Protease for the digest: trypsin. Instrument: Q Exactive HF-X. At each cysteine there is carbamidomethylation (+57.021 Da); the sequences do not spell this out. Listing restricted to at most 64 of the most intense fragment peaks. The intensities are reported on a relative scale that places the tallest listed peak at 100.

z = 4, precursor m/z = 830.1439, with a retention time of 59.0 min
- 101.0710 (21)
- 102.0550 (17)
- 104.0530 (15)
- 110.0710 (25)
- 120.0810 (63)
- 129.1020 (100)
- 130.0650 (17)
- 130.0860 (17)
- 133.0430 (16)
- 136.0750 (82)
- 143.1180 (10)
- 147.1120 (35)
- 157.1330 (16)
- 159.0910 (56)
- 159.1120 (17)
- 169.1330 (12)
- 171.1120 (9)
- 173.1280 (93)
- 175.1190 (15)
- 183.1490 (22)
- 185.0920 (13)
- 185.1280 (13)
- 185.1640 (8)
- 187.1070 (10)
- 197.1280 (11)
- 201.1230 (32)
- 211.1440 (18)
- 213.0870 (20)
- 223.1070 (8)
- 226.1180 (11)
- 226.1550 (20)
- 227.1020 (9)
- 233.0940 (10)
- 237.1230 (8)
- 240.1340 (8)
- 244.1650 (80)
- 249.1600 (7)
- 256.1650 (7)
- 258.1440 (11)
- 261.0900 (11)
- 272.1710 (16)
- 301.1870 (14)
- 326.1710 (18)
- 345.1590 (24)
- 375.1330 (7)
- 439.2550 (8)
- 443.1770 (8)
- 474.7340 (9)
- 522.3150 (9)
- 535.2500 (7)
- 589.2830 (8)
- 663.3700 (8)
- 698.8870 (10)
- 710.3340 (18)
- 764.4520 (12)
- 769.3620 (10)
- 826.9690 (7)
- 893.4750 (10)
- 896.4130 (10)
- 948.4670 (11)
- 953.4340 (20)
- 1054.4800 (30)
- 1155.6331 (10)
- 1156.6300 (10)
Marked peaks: y1 (147.1120) | y6 (710.3340) | y7 (896.4130) | y8 (953.4340) | y9 (1054.4800) | b2 (185.1280) | b3 (345.1590) | y1-H2O (129.1020) | y1-NH3 (130.0860) | y2-H2O (258.1440) | a2 (157.1330) | imm. E (102.0550) | imm. F (120.0810) | imm. C(cam) (133.0430) | imm. Y (136.0750) | imm. W (159.0910)
Peptide: AICLPSKDDTKPVYTDCWITGWGFTEEK
Match confidence: probable
Modifications: only the fixed ones; Molecular formula: C149H221N35O47S2; Precursor error: +1.3 ppm; Matched intensity: 42%; Bond coverage: 7 of 27; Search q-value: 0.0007; Neutral mass: 3316.546 Da